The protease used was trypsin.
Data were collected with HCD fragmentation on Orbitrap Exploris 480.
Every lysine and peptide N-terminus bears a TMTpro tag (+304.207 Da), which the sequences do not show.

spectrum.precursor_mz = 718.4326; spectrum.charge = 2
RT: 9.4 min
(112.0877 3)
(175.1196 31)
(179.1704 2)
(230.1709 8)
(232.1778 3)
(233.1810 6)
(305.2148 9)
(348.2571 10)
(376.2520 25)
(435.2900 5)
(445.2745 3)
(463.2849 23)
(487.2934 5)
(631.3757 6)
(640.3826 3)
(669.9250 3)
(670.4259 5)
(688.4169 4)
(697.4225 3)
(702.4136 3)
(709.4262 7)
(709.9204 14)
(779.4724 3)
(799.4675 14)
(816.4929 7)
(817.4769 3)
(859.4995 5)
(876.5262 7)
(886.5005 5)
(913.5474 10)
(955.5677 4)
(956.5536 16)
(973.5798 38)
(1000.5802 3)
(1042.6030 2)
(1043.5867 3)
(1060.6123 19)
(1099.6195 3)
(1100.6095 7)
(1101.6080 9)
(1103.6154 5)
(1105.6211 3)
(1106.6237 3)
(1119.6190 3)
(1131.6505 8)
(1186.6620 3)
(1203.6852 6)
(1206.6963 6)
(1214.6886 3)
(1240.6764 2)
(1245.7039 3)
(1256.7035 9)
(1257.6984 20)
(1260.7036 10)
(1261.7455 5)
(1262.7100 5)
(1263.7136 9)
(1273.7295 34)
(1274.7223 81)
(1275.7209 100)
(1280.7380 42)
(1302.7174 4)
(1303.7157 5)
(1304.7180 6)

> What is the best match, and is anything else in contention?
- ASPPGKDR (prob. 99%)

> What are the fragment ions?
R-NH3 immonium at 112.0877; y1 at 175.1196; tag ion at 305.2148; a1 at 348.2571; b1 at 376.2520; a2 at 435.2900; b2-H2O at 445.2745; b2 at 463.2849; y6++ at 487.2934; b7++ at 631.3757; int PGKD at 702.4136; precursor-H2O++ at 709.4262; precursor-NH3++ at 709.9204; y4 at 779.4724; int PPGKD at 799.4675; y5-NH3 at 859.4995; y5 at 876.5262; y6-H2O at 955.5677; y6-NH3 at 956.5536; y6 at 973.5798; y7-H2O at 1042.6030; y7-NH3 at 1043.5867; y7 at 1060.6123; b7 at 1261.7455

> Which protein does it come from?
Spectrin beta chain (Sptbn2, Q68FG2), residues 921 to 928.

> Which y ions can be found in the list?
y1, y4, y5, y6 and y7.

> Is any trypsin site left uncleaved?
Cleavage was missed after K6, for a total of 1.

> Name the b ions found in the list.
b1, b2 and b7.